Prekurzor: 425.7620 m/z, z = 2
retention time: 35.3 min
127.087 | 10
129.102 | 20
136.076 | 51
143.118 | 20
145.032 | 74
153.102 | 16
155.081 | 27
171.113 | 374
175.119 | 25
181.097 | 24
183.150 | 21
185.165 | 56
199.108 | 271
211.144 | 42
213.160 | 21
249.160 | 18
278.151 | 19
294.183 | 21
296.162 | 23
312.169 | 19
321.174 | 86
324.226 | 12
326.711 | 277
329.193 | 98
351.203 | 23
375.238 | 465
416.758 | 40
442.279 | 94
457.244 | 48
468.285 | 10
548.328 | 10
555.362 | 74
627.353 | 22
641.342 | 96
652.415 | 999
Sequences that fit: {"TPPLLPGR": 0.99}
Precursor mass error: +2.6 ppm | Protein match: Calcineurin-binding protein cabin-1 (CABIN1, Q9Y6J0) | Taxon: Homo sapiens | Order not fixed by the main ion series: P6-G7
Fragment assignments: 175.119 is y1, 329.193 is y3, 442.279 is y4, 555.362 is y5, 652.415 is y6, 326.711 is y6^2, 375.238 is y7^2, 199.108 is b2, 296.162 is b3, 312.169 is y3-17, 181.097 is b2-18, 278.151 is b3-18, 171.113 is a2, 416.758 is prec-18^2, 127.087 is PG-28 internal, 155.081 is PG internal, 183.150 is PL-28 internal, 211.144 is PL internal, 324.226 is PLL internal

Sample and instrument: organism=Homo sapiens. Digestion of the proteins employed trypsin. The method of fragmentation was HCD.